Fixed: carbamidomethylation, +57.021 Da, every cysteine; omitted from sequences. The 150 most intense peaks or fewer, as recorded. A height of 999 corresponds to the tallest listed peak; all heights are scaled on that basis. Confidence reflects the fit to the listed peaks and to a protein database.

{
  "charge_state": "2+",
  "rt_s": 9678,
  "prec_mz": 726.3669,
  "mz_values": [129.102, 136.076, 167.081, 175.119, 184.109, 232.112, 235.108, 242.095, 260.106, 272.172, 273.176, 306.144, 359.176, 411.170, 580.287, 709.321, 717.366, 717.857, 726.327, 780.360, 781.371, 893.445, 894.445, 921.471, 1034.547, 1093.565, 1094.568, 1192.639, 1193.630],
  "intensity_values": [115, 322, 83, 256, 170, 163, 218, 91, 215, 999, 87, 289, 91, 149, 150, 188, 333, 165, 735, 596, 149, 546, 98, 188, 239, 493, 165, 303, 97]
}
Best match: QMVSLLAEYGANR (confidence 0.99)
Chemical formula: C62H102N18O20S | Calculated mass: 1450.7238 Da | Precursor error: -3.2 ppm | Bonds covered: 7 of 12 | From protein: Aminotransferase (tyrB, Q88LG1) | Species: Pseudomonas putida | Neutral mass: 1450.719 Da | Stretches of unproven order: Q1-M2, S4-L5, Y9-N12
Peak labels: [(175.119, "y1"), (580.287, "y5"), (709.321, "y6"), (780.360, "y7"), (893.445, "y8"), (1093.565, "y10"), (1192.639, "y11"), (260.106, "b2"), (359.176, "b3"), (242.095, "b2-H2O"), (232.112, "a2"), (717.366, "precursor-H2O^2"), (717.857, "precursor-NH3^2"), (136.076, "imm(Y)"), (781.371, "y7 M+1"), (894.445, "y8 M+1"), (1094.568, "y10 M+1")]

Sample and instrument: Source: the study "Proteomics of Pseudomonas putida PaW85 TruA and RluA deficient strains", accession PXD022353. The sample comes from Pseudomonas putida KT2440. Recorded for this sample: strain: PaW85 (KT2440 isogenic); material: whole cells; genotype: truA deletion; medium: M9 glucose + casamino acids; time: mid-log phase. Protein cleavage by trypsin. Acquisition instrument: LTQ Orbitrap XL.